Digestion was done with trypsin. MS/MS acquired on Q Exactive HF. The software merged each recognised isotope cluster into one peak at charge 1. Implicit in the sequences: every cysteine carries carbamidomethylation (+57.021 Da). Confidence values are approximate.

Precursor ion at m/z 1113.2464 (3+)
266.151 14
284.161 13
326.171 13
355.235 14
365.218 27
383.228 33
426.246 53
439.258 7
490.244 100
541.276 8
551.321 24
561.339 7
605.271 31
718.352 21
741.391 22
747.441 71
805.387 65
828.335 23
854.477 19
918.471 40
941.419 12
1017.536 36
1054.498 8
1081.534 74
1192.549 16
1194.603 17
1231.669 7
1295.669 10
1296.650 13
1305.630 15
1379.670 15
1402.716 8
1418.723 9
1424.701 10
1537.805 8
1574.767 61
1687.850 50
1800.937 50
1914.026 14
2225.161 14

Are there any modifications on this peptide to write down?
Yes. To be listed: oxidation on M30.

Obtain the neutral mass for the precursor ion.
3336.717 Da. Working: subtract the proton mass 1.00728 from the m/z, then multiply by 3.

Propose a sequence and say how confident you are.
1. VSPVPAPVPSDLNEGDLLLETLYISLDPAM[Oxidation]R (99%)

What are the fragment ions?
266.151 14 b3-H2O
284.161 13 b3
326.171 13 int LDP
355.235 14 a4
365.218 27 b4-H2O
383.228 33 b4
426.246 53 y4-CH4SO
439.258 7 ?
490.244 100 y4
541.276 8 y9++
551.321 24 b6
561.339 7 int PVPAPV
605.271 31 y5
718.352 21 y6
741.391 22 y7-CH4SO
747.441 71 b8
805.387 65 y7
828.335 23 ?
854.477 19 y8-CH4SO
918.471 40 y8
941.419 12 ?
1017.536 36 y9-CH4SO
1054.498 8 ?
1081.534 74 y9
1192.549 16 ?
1194.603 17 ?
1231.669 7 y11-CH4SO
1295.669 10 y11
1296.650 13 ?
1305.630 15 ?
1379.670 15 ?
1402.716 8 b14
1418.723 9 ?
1424.701 10 y12
1537.805 8 y13
1574.767 61 b16
1687.850 50 b17
1800.937 50 b18
1914.026 14 b19
2225.161 14 ?

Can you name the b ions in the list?
b3, b4, b6, b8, b14, b16, b17, b18 and b19.

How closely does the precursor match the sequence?
The deviation from the calculated m/z of 1113.2460 is +0.3 ppm.